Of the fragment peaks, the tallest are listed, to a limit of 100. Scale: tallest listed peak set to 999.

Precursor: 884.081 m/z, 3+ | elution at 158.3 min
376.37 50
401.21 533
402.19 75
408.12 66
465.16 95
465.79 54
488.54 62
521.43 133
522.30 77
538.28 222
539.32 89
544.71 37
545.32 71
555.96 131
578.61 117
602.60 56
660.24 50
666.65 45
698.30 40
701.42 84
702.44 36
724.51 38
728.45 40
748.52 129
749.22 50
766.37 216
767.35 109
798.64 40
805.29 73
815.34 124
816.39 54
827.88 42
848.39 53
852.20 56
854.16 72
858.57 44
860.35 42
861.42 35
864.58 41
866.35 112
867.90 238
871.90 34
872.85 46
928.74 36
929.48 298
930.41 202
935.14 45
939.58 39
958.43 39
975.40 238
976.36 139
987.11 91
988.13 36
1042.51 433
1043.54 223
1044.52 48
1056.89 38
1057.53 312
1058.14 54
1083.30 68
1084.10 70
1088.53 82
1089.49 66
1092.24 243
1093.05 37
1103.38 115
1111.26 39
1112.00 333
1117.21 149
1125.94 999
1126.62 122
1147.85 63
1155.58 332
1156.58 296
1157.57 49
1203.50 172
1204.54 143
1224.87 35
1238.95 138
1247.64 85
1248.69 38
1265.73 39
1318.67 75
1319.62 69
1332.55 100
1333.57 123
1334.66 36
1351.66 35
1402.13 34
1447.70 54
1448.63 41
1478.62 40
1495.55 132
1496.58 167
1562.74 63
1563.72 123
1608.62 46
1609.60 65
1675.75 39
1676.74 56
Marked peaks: y3 = 401.21, y4 = 538.28, y5 = 701.42, y6 = 815.34, y7 = 975.40, y8 = 1088.53, y8^2+ = 544.71, y9 = 1203.50, y10 = 1332.55, y11 = 1495.55, y11^2+ = 748.52, y12 = 1608.62, y16^2+ = 1057.53, b4 = 766.37, b5 = 929.48, b6 = 1042.51, b7 = 1155.58, b8 = 1318.67, b9 = 1447.70, b9^2+ = 724.51, b10 = 1562.74, b11 = 1675.75, b15^2+ = 1125.94, b17^2+ = 1238.95, y11-NH3 = 1478.62, y3 iso1 = 402.19, y4 iso1 = 539.32, y5 iso1 = 702.44, b4 iso1 = 767.35, y6 iso1 = 816.39, b5 iso1 = 930.41, y7 iso1 = 976.36, b6 iso1 = 1043.54, y8 iso1 = 1089.49, b7 iso1 = 1156.58, y9 iso1 = 1204.54, b8 iso1 = 1319.62, b9 iso1 = 1448.63
Proposed sequence: [TMT6plex]-FC[Carbamidomethyl]TQYIIYEDLC[Carbamidomethyl]NYHPER, probability 99%
PTMs: a TMT 6/10/11-plex tag on the N-terminus, carbamidomethylation on C2 and carbamidomethylation on C12 | Molecular formula: C116[13C]4H173N28[15N]O35S2 | Calculated mass: 2649.2195 Da | Bonds covered: 14 of 17 | Taxon: Homo sapiens

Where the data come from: Sample source (organism): Homo sapiens. Experimental condition: run type: fraction series; strain: Jurkat; material: cells; health: T-cell acute lymphoblastic leukemia cell line; time: 4 hours; tmt channels: vehicle (DMSO) x3, ALV1 1 µM, ALV2 1 µM; fraction: 1. Peptides were produced with trypsin as the protease. The mass spectrometer used was Orbitrap Fusion Lumos, with CID as the fragmentation method. Fragment tolerance: 0.5 m/z.